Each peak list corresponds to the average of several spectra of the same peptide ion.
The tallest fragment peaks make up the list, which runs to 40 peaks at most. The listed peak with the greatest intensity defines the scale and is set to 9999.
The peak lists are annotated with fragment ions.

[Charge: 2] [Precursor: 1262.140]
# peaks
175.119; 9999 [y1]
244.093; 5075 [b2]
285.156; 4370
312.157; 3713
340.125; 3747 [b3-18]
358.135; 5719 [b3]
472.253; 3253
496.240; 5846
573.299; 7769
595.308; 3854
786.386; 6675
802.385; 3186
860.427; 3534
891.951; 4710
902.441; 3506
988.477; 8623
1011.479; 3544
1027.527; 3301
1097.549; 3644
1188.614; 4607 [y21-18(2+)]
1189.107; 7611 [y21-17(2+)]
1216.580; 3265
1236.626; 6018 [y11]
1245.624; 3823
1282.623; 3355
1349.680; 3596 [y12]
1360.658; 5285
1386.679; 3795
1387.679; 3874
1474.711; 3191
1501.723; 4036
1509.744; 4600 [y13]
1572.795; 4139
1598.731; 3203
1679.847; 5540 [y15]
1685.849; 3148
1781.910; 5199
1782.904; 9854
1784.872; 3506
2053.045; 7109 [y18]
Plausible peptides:
1. ENNIPYLGIC[Carbamidomethyl]LGMQVALIDYAR [90%]
Monoisotopic mass: 2522.2662 Da
Cleavages seen: 8 of 21
From protein: CTP synthase (pyrG, P0A7E5)
Residues: 370-391
Species: Escherichia coli
Order taken from the database: E1-N2, P5-L7, G8-I9, G12-A21

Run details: organism=Escherichia coli. Fragmented by HCD.